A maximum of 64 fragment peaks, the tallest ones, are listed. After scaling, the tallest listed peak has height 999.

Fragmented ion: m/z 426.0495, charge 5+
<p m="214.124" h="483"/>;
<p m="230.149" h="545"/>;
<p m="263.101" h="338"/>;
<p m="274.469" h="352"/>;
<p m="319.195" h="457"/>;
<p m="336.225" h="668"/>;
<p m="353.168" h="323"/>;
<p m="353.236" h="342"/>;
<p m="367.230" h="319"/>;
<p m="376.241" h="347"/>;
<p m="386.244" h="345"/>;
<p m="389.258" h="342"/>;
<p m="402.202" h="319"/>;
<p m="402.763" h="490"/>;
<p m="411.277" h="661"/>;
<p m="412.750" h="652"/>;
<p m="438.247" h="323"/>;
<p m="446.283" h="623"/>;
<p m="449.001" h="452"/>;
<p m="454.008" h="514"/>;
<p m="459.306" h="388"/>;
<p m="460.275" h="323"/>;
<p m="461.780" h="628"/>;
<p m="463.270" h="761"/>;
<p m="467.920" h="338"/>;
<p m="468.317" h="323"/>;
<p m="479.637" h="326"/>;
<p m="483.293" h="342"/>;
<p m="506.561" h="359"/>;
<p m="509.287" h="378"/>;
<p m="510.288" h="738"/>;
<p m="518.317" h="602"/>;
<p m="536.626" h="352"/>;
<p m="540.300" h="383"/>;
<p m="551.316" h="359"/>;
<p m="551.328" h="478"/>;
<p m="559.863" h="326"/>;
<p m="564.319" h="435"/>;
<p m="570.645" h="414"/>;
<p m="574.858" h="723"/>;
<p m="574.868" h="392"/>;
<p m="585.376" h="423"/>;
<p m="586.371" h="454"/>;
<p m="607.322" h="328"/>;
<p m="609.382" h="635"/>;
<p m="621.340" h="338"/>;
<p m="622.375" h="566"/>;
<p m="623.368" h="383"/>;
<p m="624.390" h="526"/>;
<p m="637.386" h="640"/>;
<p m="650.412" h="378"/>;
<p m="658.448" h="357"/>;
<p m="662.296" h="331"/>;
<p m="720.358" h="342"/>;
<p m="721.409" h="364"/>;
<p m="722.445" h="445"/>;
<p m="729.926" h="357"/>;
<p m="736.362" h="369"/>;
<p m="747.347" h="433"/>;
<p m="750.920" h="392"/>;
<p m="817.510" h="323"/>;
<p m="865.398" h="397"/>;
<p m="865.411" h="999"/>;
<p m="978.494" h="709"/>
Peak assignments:
- 463.27: y4
- 564.32: y5 +T
- 621.34: y6 +G
- 736.36: y7 +D
- 865.41: y8 +E
- 978.49: y9 +L
- 574.86: b11++
- 460.28: b9-NH3++
First choice: LSVKAKTAHIVLEDGTKMKG
Estimated probability: 0.90
Chemical formula: C93H164N26O28S
Explained intensity: 16%
Backbone bonds with an ion: 6 of 19
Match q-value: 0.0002
Protein match: Carbamoyl-phosphate synthase [ammonia], mitochondrial (Cps1, Q8C196)
Residues: 39-58
Neutral mass: 2125.211 Da

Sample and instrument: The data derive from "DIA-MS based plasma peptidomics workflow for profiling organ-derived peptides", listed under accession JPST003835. Species: Mus musculus. Recorded for this sample: material: liver; extract: endogenous peptide extract. The peptides were not produced by a protease digestion step. Instrument used: timsTOF HT.